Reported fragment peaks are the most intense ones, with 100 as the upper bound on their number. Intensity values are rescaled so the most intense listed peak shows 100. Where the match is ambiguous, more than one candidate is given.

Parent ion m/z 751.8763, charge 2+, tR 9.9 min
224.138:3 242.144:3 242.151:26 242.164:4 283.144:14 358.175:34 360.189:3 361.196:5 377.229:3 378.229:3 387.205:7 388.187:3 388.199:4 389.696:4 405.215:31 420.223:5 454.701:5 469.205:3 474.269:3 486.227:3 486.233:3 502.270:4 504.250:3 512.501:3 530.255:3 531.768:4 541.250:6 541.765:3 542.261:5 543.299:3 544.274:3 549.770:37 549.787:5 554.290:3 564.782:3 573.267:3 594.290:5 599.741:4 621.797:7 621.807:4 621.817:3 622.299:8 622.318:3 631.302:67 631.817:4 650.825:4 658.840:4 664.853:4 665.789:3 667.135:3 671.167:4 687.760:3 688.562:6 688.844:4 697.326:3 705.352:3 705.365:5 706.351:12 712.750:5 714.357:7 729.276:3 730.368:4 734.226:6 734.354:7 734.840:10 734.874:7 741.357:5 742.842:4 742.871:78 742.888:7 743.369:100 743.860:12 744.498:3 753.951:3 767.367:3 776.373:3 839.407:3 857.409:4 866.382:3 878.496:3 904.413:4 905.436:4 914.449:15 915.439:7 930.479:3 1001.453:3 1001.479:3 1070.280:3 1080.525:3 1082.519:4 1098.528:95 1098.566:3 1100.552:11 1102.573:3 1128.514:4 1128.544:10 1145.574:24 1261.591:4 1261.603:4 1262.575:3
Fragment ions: 358.18 is y_4, 486.23 is y_5, 573.27 is y_6, 914.45 is y_9, 1001.48 is y_10, 1098.53 is y_11, 549.77 is y_11²⁺, 1261.59 is y_12, 631.30 is y_12²⁺, 242.15 is b_2, 405.22 is b_3, 502.27 is b_4, 930.48 is b_8, 1145.57 is b_10, 621.82 is b_11²⁺, 714.36 is b_13²⁺, 469.21 is y_5-NH3, 839.41 is y_8-H2O, 1080.53 is y_11-H2O, 541.25 is y_11-NH3²⁺, 622.30 is y_12-H2O²⁺, 224.14 is b_2-H2O, 387.21 is b_3-H2O, 388.19 is b_3-NH3, 1128.54 is b_10-NH3, 564.78 is b_10-NH3²⁺, 705.35 is b_13-H2O²⁺, 742.87 is prec-H2O²⁺, 743.37 is prec-NH3²⁺, 622.32 is b_11²⁺+i
Proposed peptides:
1. QLYPSGQRSQPGQG (99%)
Mods: none
Formula: C63H99N21O22
Calculated mass: 1501.7274 Da
Precursor mass error: +7.1 ppm
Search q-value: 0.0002
Species: Mus musculus
Neutral mass: 1501.738 Da
Residues whose order the peaks leave open: Q1-L2, G6-R8, G12-Q13

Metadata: The sample was prepared from Mus musculus. Conditions of this sample: material: liver; extract: endogenous peptide extract. Proteolytic digestion was not part of the sample preparation. Which instrument? timsTOF HT.